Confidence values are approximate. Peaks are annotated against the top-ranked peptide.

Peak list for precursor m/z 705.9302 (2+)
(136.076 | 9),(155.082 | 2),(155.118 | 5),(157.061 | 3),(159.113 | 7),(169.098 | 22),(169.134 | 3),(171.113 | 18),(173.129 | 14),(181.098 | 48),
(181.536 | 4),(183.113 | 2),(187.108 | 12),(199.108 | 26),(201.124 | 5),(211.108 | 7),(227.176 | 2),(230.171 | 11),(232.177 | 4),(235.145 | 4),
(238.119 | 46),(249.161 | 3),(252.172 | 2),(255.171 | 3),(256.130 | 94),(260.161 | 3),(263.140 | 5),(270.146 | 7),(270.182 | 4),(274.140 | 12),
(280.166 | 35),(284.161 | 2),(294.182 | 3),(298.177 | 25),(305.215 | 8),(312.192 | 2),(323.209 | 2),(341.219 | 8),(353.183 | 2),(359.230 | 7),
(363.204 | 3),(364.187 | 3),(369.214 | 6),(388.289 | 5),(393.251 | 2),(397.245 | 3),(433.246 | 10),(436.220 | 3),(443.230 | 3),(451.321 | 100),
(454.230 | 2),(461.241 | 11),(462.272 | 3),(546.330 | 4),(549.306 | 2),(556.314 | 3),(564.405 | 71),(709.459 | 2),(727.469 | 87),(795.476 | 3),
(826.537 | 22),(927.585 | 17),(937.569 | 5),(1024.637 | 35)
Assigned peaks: [(451.32, "y1 +K[+304.2071]"), (564.41, "y2 +L"), (727.47, "y3 +Y"), (826.54, "y4 +V"), (927.59, "y5 +T"), (1024.64, "y6 +P"), (187.11, "b2 +VS"), (274.14, "b3 +S"), (709.46, "y3-H2O"), (169.10, "b2-H2O"), (256.13, "b3-H2O"), (369.21, "b4-H2O"), (159.11, "a2"), (171.11, "internal PT-CO"), (173.13, "internal SL-CO"), (181.10, "internal PT-H2O"), (183.11, "internal SL-H2O"), (199.11, "internal PT"), (201.12, "internal SL"), (235.15, "internal VY-CO"), (263.14, "internal VY"), (280.17, "internal SLP-H2O"), (294.18, "internal LPT-H2O"), (298.18, "internal SLP"), (312.19, "internal LPT"), (364.19, "internal TVY"), (461.24, "internal PTVY"), (136.08, "imm. Y"), (305.22, "intact tag")]
Candidates, best first:
  VSSLPTVYLK[+304.2071]	near certain, 99%
PTMs: a TMTpro tag on K10; Chemical formula: C60[13C]7H112N12[15N]2O18; Precursor error: +0.3 ppm; Share of listed intensity explained: 80%; Bond coverage: 8 of 9; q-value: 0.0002; Measured neutral mass: 1409.846 Da

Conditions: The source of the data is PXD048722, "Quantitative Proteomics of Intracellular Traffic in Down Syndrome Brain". The material is from Mus musculus. Experimental condition: strain: Ts65Dn x B6C3F1 offspring; material: cerebral cortex synaptic fraction; extract: Triton-insoluble synaptic fraction. Digested with trypsin. MS/MS acquired on Orbitrap Fusion.